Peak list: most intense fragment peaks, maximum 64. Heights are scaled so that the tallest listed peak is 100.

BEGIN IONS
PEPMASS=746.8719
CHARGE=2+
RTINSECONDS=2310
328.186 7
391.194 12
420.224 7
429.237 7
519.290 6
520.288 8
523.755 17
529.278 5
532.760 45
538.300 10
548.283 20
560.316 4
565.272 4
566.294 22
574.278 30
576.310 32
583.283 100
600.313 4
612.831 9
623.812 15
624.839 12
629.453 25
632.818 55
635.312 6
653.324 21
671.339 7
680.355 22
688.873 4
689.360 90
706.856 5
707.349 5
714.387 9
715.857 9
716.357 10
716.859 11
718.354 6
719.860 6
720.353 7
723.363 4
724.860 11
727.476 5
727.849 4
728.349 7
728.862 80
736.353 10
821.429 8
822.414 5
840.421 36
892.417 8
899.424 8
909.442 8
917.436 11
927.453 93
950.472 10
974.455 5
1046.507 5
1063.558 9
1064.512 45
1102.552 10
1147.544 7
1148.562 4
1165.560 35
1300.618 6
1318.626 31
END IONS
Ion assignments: 328.186 = b3; 391.194 = y3; 429.237 = b4; 519.290 = y4; 523.755 = y9-H2O++; 532.760 = y9++; 538.300 = a5; 548.283 = b5-H2O; 566.294 = b5; 574.278 = y10-H2O++; 576.310 = y5; 583.283 = y10++; 623.812 = y11-H2O++; 632.818 = y11++; 635.312 = b6-H2O; 653.324 = b6; 680.355 = y12-H2O++; 689.360 = y12++; 822.414 = y7-H2O; 840.421 = y7; 899.424 = b8-H2O; 909.442 = y8-H2O; 917.436 = b8; 927.453 = y8; 974.455 = b9; 1046.507 = y9-H2O; 1064.512 = y9; 1102.552 = b10; 1147.544 = y10-H2O; 1165.560 = y10; 1300.618 = b12-H2O; 1318.626 = b12
Match: DLVTHSTYGKTDR
Certainty: 99%
Modified residues: none
Molecular formula: C63H101N19O23
Mass error: -1.7 ppm
Share of listed intensity explained: 72%
Bond coverage: 10 of 12
Observed mass: 1491.729 Da

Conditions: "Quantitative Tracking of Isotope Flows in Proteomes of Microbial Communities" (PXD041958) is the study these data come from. The sample: organism: acid mine drainage microbial community; material: biofilm; time: time point 0; setting: laboratory bioreactor, 40 °C, aerobic. The sample was digested using trypsin. Spectra were recorded on LTQ Orbitrap Velos using CID fragmentation.